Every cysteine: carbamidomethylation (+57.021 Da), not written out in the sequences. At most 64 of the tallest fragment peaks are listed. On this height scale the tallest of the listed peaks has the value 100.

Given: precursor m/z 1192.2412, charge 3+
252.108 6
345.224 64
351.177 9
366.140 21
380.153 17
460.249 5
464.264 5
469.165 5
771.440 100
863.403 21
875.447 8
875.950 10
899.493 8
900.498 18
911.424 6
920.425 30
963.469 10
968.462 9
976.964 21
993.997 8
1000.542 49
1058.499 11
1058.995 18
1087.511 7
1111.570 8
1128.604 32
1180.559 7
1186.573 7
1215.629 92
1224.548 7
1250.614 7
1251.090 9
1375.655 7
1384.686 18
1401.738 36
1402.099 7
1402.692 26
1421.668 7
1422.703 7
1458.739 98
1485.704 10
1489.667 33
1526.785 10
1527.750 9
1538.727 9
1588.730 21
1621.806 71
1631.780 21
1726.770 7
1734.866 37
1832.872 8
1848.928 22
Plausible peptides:
1. ALQGENGEFKHYDVHNLYGWSQTQPTLDAVR at M+1 (confidence 85%)
Chemical formula: C159H233N45O50
Theoretical neutral mass: 3572.7073 Da
Cleavages seen: 15 of 30
Precursor neutral mass: 3573.702 Da (M+1 peak)
Marked peaks: y3 (345.224) | y4 (460.249) | y7 (771.440) | y8 (899.493) | y9 (1000.542) | y10 (1128.604) | y11 (1215.629) | y12 (1401.738) | y13 (1458.739) | y14 (1621.806) | y15 (1734.866) | y16 (1848.928) | y21²⁺ (1250.614) | b13 (1489.667) | b14 (1588.730) | b15²⁺ (863.403) | b16²⁺ (920.425) | b17²⁺ (976.964) | b18²⁺ (1058.499) | y10-NH3 (1111.570) | y12-NH3 (1384.686) | b16-H2O²⁺ (911.424) | b17-NH3²⁺ (968.462) | internal HN (252.108) | internal VHN (351.177) | internal VHNL (464.264) | y8 13C (900.498) | b18²⁺ 13C (1058.995)

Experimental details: The specimen is from Dreissena polymorpha. Enzyme used for proteolysis: trypsin. Note that the instrument was Q Exactive HF.